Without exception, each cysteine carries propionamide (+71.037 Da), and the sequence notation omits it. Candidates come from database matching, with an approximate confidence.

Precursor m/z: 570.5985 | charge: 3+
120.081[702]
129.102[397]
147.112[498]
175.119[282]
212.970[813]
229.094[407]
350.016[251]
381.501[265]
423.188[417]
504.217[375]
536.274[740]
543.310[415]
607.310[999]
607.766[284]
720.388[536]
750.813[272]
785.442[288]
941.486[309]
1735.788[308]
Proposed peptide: NNQFNQDELALM(ox)EK [near certain, 99%]
Mods: oxidation on M12
Precursor mass error: +0.6 ppm
Backbone bonds with an ion: 7 of 13
Taxon: Bos taurus
Neutral mass: 1708.774 Da
Stretches of unproven order: Q3-F4, N5-E8, M12-E13
Fragment matches:
607.31 y5
536.27 y4
120.08 immonium F
720.39 y6
147.11 y1
423.19 y3
543.31 y5-CH4SO
229.09 b2
129.10 y1-H2O
504.22 b4
785.44 y7-CH4SO

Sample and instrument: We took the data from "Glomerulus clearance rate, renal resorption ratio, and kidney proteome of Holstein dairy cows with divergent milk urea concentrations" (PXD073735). Species of origin: Bos taurus. The protease used was trypsin. Source instrument: Q Exactive HF.